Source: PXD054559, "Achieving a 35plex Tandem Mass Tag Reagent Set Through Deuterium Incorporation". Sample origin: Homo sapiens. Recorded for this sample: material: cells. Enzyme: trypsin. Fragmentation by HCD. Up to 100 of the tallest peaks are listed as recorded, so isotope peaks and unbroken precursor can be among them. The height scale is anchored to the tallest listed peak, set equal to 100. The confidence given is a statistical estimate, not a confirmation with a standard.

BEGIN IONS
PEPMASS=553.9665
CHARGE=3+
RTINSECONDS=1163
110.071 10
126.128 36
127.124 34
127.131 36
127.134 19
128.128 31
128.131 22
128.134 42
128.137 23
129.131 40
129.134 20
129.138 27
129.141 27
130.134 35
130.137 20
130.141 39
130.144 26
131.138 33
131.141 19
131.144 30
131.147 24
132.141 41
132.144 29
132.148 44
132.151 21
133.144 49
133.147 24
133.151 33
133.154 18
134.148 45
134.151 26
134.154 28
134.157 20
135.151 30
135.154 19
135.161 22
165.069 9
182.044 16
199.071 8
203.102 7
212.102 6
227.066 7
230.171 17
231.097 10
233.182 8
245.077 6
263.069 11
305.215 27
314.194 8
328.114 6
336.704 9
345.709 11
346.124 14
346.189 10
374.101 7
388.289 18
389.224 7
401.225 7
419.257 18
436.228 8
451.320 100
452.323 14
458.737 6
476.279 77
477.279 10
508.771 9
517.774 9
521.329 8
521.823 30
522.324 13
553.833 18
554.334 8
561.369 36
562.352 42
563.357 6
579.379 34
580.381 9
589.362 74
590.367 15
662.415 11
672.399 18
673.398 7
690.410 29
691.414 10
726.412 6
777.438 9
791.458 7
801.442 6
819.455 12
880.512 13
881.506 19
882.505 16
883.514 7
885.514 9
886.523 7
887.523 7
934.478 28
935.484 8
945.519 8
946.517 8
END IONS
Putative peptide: (tmtpro)-NGLTEDM(ox)QK(tmtpro)
Chance of being right: 99%
Modifications: a TMTpro tag on the N-terminus, oxidation on M7 and a TMTpro tag on K9
Monoisotopic mass: 1658.8795 Da
Bonds covered: 8 of 8
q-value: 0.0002
Protein match: Uncharacterized protein CXorf38 (CXorf38, Q8TB03)
Residues: 287-295
Order not shown by the fragments: none
Fragment annotation: 451.320: y1 +K(tmtpro) | 579.379: y2 +Q | 726.412: y3 +M(ox) | 419.257: b1 +(tmtpro)-N | 476.279: b2 +G | 589.362: b3 +L | 690.410: b4 +T | 819.455: b5 +E | 934.478: b6 +D | 562.352: y2-17 | 777.438: y4-64 | 672.399: b4-18 | 801.442: b5-18 | 561.369: a3 | 662.415: a4 | 791.458: a5 | 203.102: int TE-28 | 227.066: int ED-18 | 231.097: int TE | 245.077: int ED | 263.069: int DM(ox) | 328.114: int TED-18 | 346.124: int TED | 305.215: intact tag | 126.128: reporter ion | 127.124: reporter ion | 127.131: reporter ion | 127.134: reporter ion | 128.128: reporter ion | 128.131: reporter ion | 128.134: reporter ion | 128.137: reporter ion | 129.131: reporter ion | 129.134: reporter ion | 129.138: reporter ion | 129.141: reporter ion | 130.134: reporter ion | 130.137: reporter ion | 130.141: reporter ion | 130.144: reporter ion | 131.138: reporter ion | 131.141: reporter ion | 131.144: reporter ion | 131.147: reporter ion | 132.141: reporter ion | 132.144: reporter ion | 132.148: reporter ion | 132.151: reporter ion | 133.144: reporter ion | 133.147: reporter ion | 133.151: reporter ion | 133.154: reporter ion | 134.148: reporter ion | 134.151: reporter ion | 134.154: reporter ion | 134.157: reporter ion | 135.151: reporter ion | 135.154: reporter ion | 135.161: reporter ion | 452.323: y1 M+1 | 477.279: b2 M+1 | 563.357: y2-17 M+1 | 580.381: y2 M+1 | 590.367: b3 M+1 | 673.398: b4-18 M+1 | 691.414: b4 M+1 | 935.484: b6 M+1